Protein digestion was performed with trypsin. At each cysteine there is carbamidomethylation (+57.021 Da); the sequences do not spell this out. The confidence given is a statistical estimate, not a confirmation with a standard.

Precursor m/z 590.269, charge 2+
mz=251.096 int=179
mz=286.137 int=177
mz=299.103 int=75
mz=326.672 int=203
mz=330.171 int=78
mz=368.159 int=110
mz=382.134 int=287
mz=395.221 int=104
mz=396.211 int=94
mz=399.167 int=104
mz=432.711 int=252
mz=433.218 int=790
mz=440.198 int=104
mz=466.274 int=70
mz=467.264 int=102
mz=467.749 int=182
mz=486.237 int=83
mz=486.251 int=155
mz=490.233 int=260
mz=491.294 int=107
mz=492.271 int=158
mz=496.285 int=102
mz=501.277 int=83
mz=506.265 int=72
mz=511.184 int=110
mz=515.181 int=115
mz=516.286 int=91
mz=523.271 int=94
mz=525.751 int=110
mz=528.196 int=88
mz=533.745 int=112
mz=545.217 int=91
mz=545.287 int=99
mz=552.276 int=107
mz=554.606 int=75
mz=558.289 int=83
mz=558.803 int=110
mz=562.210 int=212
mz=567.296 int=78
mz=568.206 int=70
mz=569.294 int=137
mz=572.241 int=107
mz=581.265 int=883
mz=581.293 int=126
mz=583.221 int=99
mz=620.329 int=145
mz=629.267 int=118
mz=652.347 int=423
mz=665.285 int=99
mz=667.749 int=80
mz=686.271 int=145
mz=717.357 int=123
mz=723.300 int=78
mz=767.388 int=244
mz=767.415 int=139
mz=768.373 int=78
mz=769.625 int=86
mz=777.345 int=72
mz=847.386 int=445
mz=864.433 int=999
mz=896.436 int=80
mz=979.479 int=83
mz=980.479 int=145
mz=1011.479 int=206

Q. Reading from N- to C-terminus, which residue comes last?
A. It is arginine (R).

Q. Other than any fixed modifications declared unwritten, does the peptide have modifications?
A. None to report.

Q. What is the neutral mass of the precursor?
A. That works out to 1178.523 Da: (m/z − 1.00728) × 2.

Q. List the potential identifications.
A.
1) EADPDWYKR: 99%

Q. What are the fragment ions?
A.
PDW internal	399.167
y3	466.274
y7 2+	490.233
y8 2+	525.751
b5	528.196
p-H2O 2+	581.265
y4	652.347
y5	767.388
y6	864.433
y7	979.479

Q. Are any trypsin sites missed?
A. Yes: after K8 (1 in all).

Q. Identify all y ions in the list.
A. y3, y4, y5, y6, y7 and y8.